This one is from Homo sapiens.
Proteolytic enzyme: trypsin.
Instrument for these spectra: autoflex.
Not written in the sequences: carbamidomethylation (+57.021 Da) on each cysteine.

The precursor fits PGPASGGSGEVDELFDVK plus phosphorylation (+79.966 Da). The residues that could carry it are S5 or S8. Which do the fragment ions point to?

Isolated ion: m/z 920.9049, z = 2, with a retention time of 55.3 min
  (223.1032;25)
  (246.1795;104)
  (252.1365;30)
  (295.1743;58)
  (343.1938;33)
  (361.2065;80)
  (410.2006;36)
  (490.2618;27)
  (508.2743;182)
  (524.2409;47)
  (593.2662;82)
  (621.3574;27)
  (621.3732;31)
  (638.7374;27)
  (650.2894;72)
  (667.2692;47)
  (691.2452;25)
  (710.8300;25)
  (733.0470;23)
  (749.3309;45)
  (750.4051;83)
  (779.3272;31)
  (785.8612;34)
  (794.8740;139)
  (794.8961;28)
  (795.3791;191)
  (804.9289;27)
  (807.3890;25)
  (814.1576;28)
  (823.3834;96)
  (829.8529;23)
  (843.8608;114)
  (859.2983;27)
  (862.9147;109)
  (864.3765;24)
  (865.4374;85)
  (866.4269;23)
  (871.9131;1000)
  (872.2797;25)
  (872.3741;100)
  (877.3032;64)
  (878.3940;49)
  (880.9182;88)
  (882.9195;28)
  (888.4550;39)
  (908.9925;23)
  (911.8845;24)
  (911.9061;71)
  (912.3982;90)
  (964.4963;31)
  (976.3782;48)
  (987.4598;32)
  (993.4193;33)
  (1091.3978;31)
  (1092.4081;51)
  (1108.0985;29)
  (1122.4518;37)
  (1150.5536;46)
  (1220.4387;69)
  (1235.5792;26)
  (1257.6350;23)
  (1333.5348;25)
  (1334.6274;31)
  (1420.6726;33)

site: S8 | peptide: PGPASGGS(ph)GEVDELFDVK. The evidence from b5 at 410.2006 and b7 at 524.2409 fits S8 and not S5.

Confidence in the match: 98%
Peaks accounted for:
precursor-H3PO4^2	871.9131
y16-H3PO4^2 iso1	795.3791
y4	508.2743
y16-H3PO4^2	794.8740
y16^2	843.8608
y2	246.1795
y17^2	872.3741
y17-H3PO4^2	823.3834
precursor-NH3^2	912.3982
y7	865.4374
y6	750.4051
b8-H3PO4	593.2662
y3	361.2065
b9-H3PO4	650.2894
precursor-H2O^2	911.9061
b13	1220.4387
b10	877.3032
b11-H3PO4	878.3940
b11	976.3782
b7	524.2409
y10	1150.5536
b13-H3PO4	1122.4518
b5	410.2006
y3-H2O	343.1938
y14-H3PO4	1420.6726
b12-H3PO4	993.4193
y8	964.4963
b12	1091.3978
b10-H3PO4	779.3272
b3	252.1365
y4-H2O	490.2618
y5	621.3574
b10-H2O	859.2983
b14	1333.5348
b8	691.2452
y14-H3PO4^2	710.8300